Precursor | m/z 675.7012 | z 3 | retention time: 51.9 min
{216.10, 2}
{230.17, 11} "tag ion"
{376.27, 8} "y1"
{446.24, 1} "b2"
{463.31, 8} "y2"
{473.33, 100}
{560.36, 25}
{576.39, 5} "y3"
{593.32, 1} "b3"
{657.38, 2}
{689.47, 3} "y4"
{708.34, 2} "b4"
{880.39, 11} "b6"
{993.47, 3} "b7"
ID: [TMT6plex]-SEFDGDLQSQLLSK[TMT6plex] (99%)
Mods: a TMT 6/10/11-plex tag on the N-terminus and a TMT 6/10/11-plex tag on K14; Mass error: -0.7 ppm; Bonds covered: 9 of 13; From protein: E3 ubiquitin-protein ligase MYCBP2 (MYCBP2, O75592); Measured neutral mass: 2024.082 Da

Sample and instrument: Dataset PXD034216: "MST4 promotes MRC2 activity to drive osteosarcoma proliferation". Sample source (organism): Homo sapiens. Experimental condition: strain: SaOS-2; material: osteosarcoma cells; tmt mix: MST4 overexpression and empty vector control, three replicates each. enzyme=trypsin. Tandem mass spectra were obtained on Orbitrap Fusion by means of HCD fragmentation.